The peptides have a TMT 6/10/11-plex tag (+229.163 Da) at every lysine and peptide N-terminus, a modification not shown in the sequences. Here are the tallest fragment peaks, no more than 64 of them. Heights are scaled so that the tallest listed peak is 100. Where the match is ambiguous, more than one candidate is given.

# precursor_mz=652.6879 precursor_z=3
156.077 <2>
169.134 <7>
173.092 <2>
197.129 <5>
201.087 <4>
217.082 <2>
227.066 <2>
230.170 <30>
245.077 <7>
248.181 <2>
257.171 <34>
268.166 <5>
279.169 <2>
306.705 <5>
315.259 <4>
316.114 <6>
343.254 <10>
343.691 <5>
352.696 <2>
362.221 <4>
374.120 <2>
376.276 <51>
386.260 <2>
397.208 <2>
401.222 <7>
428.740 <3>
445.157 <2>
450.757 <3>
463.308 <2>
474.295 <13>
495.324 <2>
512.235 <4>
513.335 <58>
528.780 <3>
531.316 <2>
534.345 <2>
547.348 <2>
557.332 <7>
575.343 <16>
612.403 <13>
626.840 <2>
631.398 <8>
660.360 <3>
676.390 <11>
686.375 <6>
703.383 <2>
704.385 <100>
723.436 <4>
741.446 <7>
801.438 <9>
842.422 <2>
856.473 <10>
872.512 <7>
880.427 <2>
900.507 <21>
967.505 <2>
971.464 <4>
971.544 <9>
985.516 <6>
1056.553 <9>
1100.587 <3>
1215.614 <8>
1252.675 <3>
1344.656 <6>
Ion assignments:
mz,ion
376.28,y1
513.34,y2
257.17,y2++
612.40,y3
306.71,y3++
741.45,y4
856.47,y5
428.74,y5++
985.52,y6
1056.55,y7
528.78,y7++
1252.68,y9
626.84,y9++
343.25,b1
474.30,b2
575.34,b3
704.39,b4
801.44,b5
900.51,b6
971.54,b7
1100.59,b8
1215.61,b9
1344.66,b10
495.32,y2-H2O
723.44,y4-H2O
362.22,y4-H2O++
967.51,y6-H2O
557.33,b3-H2O
686.38,b4-H2O
315.26,a1
547.35,a3
676.39,a4
872.51,a6
169.13,int(PV-CO)
173.09,int(AE-CO)
197.13,int(PV)
201.09,int(AE)
217.08,int(ED-CO)
227.07,int(ED-H2O)
245.08,int(ED)
268.17,int(PVA)
316.11,int(AED)
374.12,int(EDE)
397.21,int(EPVA)
445.16,int(AEDE)
512.24,int(PVAED)
230.17,cleaved tag
Leading candidate: LMTEPVAEDEVHK
Certainty: 99%
Formula: C80[13C]8H144N18[15N]2O27S; Calculated mass: 1955.0440 Da; Precursor error: -1.1 ppm; Matched intensity: 91%; Bonds covered: 12 of 12; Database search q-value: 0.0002; Precursor neutral mass: 1955.042 Da; Order not fixed by the main ion series: none

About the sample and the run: Sample: Drosophila melanogaster. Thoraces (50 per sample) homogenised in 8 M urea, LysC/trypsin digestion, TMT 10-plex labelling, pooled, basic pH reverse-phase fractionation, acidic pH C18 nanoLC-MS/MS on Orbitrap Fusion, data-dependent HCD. Recorded for this sample: run type: fraction series; strain: w1118; material: thorax (skeletal muscle), male; mixed conditions: age 1 week and 8 weeks; fraction: 11. Digested with trypsin. Mass spectrometer: Orbitrap Fusion. Fragmentation method: HCD.